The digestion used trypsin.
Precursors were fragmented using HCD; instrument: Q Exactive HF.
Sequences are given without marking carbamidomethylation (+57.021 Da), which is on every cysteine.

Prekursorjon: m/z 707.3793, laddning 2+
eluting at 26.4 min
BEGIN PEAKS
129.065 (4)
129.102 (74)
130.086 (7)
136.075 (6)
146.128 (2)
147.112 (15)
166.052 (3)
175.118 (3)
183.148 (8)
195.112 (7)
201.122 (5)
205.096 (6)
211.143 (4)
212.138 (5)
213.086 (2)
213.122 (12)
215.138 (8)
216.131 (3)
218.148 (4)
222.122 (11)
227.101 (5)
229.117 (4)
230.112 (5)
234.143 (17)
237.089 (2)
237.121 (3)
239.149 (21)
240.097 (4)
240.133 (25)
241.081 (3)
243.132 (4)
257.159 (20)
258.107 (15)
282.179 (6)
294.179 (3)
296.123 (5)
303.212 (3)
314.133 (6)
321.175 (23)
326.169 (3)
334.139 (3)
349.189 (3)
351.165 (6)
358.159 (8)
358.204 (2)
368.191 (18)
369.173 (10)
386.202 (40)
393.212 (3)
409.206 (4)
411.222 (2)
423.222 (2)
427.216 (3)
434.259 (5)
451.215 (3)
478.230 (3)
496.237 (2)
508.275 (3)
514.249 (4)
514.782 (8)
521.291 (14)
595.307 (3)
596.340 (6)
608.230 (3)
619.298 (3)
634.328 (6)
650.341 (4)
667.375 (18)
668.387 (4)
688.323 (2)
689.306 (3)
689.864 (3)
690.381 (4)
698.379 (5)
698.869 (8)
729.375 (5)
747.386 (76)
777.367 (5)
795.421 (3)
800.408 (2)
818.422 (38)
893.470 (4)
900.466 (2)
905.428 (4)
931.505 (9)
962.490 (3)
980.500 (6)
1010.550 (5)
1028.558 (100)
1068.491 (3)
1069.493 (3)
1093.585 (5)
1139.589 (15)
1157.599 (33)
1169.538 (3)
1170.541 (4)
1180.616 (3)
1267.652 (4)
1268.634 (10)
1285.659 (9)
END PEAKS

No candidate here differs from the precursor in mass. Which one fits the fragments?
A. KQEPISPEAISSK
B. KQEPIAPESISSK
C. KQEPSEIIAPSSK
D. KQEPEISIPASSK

B, namely KQEPIAPESISSK.

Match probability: 99%
Fragment ions: 129.102 = y1-H2O, 130.086 = y1-NH3, 147.112 = y1, 183.148 = internal-PI-CO, 201.122 = internal-SI, 211.143 = internal-PI, 216.131 = y2-H2O, 227.101 = internal-EP, 230.112 = internal-QE-CO, 234.143 = y2, 239.149 = b2-H2O, 240.097 = internal-QE-H2O, 240.133 = b2-NH3, 257.159 = b2, 258.107 = internal-QE, 282.179 = internal-PIA, 296.123 = internal-PES-H2O, 314.133 = internal-PES, 321.175 = y3, 358.204 = a3, 368.191 = b3-H2O, 369.173 = b3-NH3, 386.202 = b3, 411.222 = internal-EPIA, 427.216 = internal-PESI, 434.259 = y4, 508.275 = internal-PIAPE, 514.249 = internal-PESIS, 514.782 = y10++, 521.291 = y5, 595.307 = internal-PIAPES, 596.340 = b5, 634.328 = b12++, 667.375 = b6, 698.379 = p-H2O++, 698.869 = p-NH3++, 729.375 = y7-H2O, 747.386 = y7, 800.408 = y8-H2O, 818.422 = y8, 893.470 = b8, 931.505 = y9, 962.490 = b9-H2O, 980.500 = b9, 1010.550 = y10-H2O, 1028.558 = y10, 1093.585 = b10, 1139.589 = y11-H2O, 1157.599 = y11, 1180.616 = b11, 1267.652 = b12, 1268.634 = y12-NH3, 1285.659 = y12